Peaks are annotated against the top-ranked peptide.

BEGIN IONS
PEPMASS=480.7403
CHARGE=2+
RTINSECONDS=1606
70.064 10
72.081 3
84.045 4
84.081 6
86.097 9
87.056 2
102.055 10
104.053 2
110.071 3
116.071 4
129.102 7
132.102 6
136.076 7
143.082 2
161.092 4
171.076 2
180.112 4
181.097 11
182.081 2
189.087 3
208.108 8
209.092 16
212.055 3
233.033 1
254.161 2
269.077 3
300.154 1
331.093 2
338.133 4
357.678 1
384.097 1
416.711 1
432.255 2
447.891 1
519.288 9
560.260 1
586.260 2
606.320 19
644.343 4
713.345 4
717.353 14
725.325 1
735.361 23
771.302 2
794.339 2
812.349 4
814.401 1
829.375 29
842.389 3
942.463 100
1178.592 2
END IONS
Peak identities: {"b8": 829.38, "y7": 735.36, "y6": 606.32, "b2-NH3": 209.09, "y7-H2O": 717.35, "immonium P": 70.06, "immonium E": 102.06, "immonium L/I": 86.10, "y5": 519.29, "b2-H2O": 208.11, "y1": 132.10, "b8-NH3": 812.35, "immonium E-H2O": 84.05, "b3-NH3": 338.13, "y4": 432.26, "y8++": 416.71, "y8-H2O": 814.40, "b7-NH3": 725.33}
Hits:
1) QPESSRGSL (prob. 99%)
Mods: none
Formula: C38H65N13O16
Theoretical neutral mass: 959.4672 Da
Mass error: -1.2 ppm
Matched intensity: 46%
Cleavages seen: 6 of 8
Protein: NHS-like protein 1 (NHSL1, Q5SYE7)
Taxon: Homo sapiens
Observed mass: 959.466 Da
Residues whose order the peaks leave open: R6-S8

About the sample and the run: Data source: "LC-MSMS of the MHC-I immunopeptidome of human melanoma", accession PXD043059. Source species: Homo sapiens. The sample: extract: MHC class I immunoprecipitated peptides. Digestion: none; peptides measured without protease treatment. For these measurements the instrument was orbitrap.